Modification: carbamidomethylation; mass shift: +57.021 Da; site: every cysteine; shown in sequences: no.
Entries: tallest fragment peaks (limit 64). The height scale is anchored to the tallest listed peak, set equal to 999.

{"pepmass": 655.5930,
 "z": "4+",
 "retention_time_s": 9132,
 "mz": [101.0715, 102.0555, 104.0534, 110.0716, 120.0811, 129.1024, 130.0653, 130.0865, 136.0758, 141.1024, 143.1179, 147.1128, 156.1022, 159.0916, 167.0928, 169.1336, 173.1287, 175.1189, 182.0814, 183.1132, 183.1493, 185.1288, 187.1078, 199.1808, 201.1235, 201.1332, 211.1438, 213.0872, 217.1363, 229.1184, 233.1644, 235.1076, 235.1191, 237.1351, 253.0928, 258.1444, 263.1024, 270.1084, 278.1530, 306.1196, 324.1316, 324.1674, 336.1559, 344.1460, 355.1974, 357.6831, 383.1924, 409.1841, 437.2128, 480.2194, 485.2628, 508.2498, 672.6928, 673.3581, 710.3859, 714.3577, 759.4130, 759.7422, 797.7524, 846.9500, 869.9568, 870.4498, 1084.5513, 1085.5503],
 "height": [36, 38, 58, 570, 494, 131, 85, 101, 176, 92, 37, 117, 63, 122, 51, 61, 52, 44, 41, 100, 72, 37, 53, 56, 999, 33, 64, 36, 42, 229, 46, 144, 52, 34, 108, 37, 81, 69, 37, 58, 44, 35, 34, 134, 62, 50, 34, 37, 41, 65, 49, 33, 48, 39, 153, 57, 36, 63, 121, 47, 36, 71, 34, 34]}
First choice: DLDFISVHPDGLLLDVGVHDAIMK (confidence 90%)
Modified residues: none; Elemental formula: C118H187N29O36S; Cleavages seen: 11 of 23; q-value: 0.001; Source protein: BMA-PPK-1, isoform b (bma-ppk-1, A0A0K0JEI8)
Peak identities: a(2) (201.1235), H immonium (110.0716), F immonium (120.0811), b(2) (229.1184), y(20)³⁺ (710.3859), int DF-CO (235.1076), b(3) (344.1460), y(1)-H2O (129.1024), y(22)³⁺ (797.7524), y(1) (147.1128), int HD (253.0928), y(1)-NH3 (130.0865), int DF (263.1024), y(8) (870.4498), int PDG (270.1084), y(21)³⁺+i (759.7422), M immonium (104.0534), y(6) (714.3577), int SV (187.1078), int HP (235.1191), y(6)²⁺ (357.6831), y(9)²⁺ (485.2628), y(19)³⁺ (672.6928), y(16)²⁺ (846.9500), int HDA (324.1316), int HDAI (437.2128), int GVHD (409.1841), int AI (185.1288), y(2) (278.1530), int PD (213.0872), y(21)³⁺ (759.4130), int SVH (324.1674), int VH (237.1351), int PDGL (383.1924), y(10) (1084.5513), y(10)+i (1085.5503)

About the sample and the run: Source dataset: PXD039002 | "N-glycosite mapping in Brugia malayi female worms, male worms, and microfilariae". Species sampled: Brugia malayi. Sample conditions: material: microfilariae; time: microfilariae; treatment: PNGase F deglycosylation in 18O water; extract: total tryptic peptides (no enrichment). Cleaved with trypsin. These are HCD spectra acquired on Q Exactive.